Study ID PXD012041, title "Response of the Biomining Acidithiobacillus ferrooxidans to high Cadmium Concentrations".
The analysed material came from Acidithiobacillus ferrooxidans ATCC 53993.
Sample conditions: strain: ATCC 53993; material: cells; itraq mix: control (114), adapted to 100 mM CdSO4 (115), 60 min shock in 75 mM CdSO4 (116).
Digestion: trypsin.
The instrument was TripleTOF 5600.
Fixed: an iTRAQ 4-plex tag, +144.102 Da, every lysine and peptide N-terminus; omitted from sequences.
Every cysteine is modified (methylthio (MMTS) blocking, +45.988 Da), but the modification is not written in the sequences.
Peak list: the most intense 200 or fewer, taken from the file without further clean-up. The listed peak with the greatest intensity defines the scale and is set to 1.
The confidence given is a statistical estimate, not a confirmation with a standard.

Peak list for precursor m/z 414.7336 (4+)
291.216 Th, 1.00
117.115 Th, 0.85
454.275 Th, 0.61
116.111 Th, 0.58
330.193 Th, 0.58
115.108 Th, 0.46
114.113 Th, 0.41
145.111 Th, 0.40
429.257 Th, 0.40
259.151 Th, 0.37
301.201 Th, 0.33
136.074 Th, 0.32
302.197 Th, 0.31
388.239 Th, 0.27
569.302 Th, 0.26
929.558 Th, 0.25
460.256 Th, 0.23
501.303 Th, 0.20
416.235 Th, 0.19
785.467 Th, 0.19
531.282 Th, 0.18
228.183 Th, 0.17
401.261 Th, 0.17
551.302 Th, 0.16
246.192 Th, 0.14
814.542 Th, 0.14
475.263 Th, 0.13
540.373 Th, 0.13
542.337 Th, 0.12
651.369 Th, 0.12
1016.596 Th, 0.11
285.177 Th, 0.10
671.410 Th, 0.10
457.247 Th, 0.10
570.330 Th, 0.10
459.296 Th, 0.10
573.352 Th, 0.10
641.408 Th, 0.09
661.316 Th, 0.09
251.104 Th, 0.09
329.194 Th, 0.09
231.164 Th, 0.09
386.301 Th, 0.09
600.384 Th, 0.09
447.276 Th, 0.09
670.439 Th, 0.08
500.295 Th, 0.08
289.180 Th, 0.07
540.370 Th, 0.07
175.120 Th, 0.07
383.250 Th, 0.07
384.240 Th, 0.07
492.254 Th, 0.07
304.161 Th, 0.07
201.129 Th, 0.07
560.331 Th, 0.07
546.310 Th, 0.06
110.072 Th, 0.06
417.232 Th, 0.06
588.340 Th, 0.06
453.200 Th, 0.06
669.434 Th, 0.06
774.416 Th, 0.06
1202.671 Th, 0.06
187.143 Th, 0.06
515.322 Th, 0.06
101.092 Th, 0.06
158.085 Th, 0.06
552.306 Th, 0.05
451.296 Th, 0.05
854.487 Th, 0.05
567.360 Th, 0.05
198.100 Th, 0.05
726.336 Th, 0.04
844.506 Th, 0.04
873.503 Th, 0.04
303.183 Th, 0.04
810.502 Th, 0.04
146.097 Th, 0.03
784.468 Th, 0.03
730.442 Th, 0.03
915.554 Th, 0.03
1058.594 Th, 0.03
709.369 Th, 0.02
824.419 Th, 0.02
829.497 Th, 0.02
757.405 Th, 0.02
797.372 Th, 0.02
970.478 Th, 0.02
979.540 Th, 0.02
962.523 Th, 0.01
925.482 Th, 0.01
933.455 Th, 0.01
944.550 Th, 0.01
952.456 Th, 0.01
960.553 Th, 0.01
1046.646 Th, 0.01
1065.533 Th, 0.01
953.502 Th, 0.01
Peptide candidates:
1) NAVLKDSADYK - very strong
Mods: only the fixed ones
Elemental formula: C65[13C]9H122N17[15N]3O22
Monoisotopic mass: 1654.9256 Da
Matched intensity: 56%
From protein: Adenosylhomocysteinase (ahcY, A0A2W1K676)
Protein positions: 2-12
Assigned peaks:
291.22: y1
117.12: tag reporter
454.28: y2
116.11: tag reporter
330.19: b2
115.11: tag reporter
114.11: tag reporter
429.26: b3
259.15: b1
136.07: immonium Y
302.20: a2
569.30: y3
929.56: b6
401.26: a3
551.30: y3-18
814.54: b5
475.26: int(KDS)
542.34: b4
1016.60: b7
600.38: int(VLKD)
500.30: b7-17^2
1202.67: b9
552.31: y3-18 M+1
709.37: y5-18